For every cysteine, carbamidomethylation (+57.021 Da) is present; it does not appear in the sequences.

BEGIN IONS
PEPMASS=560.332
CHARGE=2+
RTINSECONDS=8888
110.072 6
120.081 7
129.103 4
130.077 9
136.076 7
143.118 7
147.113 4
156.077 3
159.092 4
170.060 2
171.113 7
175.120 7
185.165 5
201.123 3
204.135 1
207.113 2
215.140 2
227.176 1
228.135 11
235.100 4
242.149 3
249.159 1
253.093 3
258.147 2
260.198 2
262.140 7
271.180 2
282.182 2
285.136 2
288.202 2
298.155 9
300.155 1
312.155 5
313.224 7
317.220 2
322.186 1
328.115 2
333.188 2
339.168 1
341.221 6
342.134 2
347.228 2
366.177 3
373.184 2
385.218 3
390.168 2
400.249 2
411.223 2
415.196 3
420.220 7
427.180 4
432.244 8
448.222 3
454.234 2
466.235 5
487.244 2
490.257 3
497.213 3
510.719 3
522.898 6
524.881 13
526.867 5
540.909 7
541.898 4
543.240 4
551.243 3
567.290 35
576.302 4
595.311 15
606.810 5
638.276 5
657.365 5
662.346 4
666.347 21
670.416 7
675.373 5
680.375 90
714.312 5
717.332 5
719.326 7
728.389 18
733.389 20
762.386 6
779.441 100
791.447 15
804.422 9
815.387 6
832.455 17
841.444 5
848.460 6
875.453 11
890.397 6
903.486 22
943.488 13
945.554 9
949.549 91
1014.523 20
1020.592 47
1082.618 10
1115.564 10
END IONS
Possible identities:
1) VAGLVLFSASR: 0.99
Monoisotopic mass: 1118.6448 Da | Share of listed intensity explained: 48% | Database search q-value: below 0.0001 | Species: Toxoplasma gondii | Precursor neutral mass: 1118.649 Da | Stretches of unproven order: A9-S10
Fragment matches: 779.441 [y7] | 949.549 [y9] | 680.375 [y6] | 1020.592 [y10] | 567.290 [y5] | 228.135 [b3] | 945.554 [b10] | 420.220 [y4] | 313.224 [a4] | 175.120 [y1] | 120.081 [immonium F] | 171.113 [b2] | 143.118 [a2] | 341.221 [b4] | 242.149 [int. AGL] | 333.188 [y3]

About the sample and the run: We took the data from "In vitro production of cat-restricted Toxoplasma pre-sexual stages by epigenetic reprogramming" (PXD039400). Species in the dataset: Homo sapiens and Toxoplasma gondii RH. Conditions of this sample: strain: RH AP2XII-1 mAID / AP2XI-2 mAID; material: infected human foreskin fibroblast cells; genotype: AP2XII-1 and AP2XI-2 conditional double knockdown (auxin-inducible degron); treatment: indole-3-acetic acid (AP2 depletion); time: 48 h; medium: DMEM with 10% fetal bovine serum. The protein sample was treated with trypsin for digestion. The mass spectrometer was Q Exactive HF.